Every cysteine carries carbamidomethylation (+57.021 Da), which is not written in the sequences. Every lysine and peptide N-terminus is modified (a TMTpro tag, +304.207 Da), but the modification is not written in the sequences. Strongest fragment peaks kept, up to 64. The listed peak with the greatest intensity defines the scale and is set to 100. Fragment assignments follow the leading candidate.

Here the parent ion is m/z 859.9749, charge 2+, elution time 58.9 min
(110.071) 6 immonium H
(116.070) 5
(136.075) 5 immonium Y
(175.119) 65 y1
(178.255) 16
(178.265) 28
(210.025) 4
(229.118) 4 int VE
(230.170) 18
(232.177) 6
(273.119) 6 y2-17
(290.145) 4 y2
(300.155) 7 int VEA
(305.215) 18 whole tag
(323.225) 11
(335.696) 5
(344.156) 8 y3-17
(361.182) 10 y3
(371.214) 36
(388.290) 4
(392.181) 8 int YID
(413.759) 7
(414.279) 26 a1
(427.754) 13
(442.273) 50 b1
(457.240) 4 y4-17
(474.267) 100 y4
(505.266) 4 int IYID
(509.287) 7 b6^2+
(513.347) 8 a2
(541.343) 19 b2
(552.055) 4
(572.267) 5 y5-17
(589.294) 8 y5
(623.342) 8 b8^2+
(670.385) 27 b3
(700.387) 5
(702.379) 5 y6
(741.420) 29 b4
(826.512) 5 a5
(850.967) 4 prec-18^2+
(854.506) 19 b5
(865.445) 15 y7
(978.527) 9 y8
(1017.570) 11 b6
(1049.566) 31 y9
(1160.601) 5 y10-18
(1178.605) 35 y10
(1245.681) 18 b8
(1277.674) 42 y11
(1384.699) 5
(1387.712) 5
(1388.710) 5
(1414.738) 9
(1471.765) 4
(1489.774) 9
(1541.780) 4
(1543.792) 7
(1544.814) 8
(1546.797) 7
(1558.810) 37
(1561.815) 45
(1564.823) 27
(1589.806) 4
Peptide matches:
- HVEAIYIDIADR (high, 99%)
PTMs: only the fixed ones
Share of listed intensity explained: 65%
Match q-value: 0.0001
Source protein: Phosphatidylinositol transfer protein alpha isoform (Pitpna, P53810)
Residues: 136-147
Measured neutral mass: 1717.935 Da
Order not shown by the fragments: none

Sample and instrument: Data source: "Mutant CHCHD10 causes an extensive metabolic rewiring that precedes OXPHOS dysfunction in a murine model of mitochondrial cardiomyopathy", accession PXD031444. Species sampled: Mus musculus. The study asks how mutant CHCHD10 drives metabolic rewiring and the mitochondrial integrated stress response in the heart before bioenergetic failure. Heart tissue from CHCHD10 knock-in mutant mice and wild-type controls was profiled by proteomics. Recorded for this sample: material: heart. Peptides were generated by digestion with trypsin. The mass spectrometer used was Orbitrap Fusion Lumos, with HCD as the fragmentation method.